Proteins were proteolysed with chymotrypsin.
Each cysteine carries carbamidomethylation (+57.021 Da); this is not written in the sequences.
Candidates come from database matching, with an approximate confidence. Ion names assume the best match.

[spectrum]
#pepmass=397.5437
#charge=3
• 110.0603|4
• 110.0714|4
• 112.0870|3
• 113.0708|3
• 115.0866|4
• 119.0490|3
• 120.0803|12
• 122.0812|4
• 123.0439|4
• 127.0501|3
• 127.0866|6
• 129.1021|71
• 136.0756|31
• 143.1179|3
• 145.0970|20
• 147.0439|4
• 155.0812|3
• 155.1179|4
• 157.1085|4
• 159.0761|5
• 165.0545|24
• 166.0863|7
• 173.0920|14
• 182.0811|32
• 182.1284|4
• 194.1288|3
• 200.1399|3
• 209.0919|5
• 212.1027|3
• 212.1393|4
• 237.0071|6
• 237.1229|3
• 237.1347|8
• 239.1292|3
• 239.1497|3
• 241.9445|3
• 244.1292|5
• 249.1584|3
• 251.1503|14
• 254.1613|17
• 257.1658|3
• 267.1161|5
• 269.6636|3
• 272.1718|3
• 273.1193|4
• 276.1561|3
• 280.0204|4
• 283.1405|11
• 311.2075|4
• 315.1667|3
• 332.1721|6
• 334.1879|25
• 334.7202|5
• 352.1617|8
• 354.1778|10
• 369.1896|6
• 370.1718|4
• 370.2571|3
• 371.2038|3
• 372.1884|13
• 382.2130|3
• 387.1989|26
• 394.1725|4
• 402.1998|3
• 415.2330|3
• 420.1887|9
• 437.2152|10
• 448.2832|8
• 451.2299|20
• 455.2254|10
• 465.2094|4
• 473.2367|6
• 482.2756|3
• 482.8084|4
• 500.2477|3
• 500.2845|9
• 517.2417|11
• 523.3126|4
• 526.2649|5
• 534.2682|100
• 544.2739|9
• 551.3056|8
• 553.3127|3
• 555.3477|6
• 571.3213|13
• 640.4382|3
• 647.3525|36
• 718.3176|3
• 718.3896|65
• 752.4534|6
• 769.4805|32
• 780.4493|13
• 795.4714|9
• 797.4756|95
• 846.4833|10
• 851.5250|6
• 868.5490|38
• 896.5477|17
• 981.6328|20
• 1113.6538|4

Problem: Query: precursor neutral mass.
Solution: 1189.609 Da [(m/z − 1.00728) × 3].

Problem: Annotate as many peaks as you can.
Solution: 166.0863 is y1 +F, 437.2152 is y3 +RD, 534.2682 is y4 +P, 647.3525 is y5 +L, 718.3896 is y6 +A, 846.4833 is y7 +K, 173.0920 is b2 +AT, 473.2367 is b5 +GDK, 237.1229 is b5²⁺, 544.2739 is b6 +A, 420.1887 is y3-NH3, 517.2417 is y4-NH3, 415.2330 is y7-NH3²⁺, 155.0812 is b2-H2O, 212.1027 is b3-H2O, 455.2254 is b5-H2O, 526.2649 is b6-H2O, 145.0970 is a2, 315.1667 is int DKA, 369.1896 is int PRD, 372.1884 is int GDKA, 402.1998 is int TGDK, 482.2756 is int LPRD, 112.0870 is imm(R-NH3), 120.0803 is imm(F)

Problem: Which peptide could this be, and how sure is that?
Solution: ATGDKALPRDF [99%]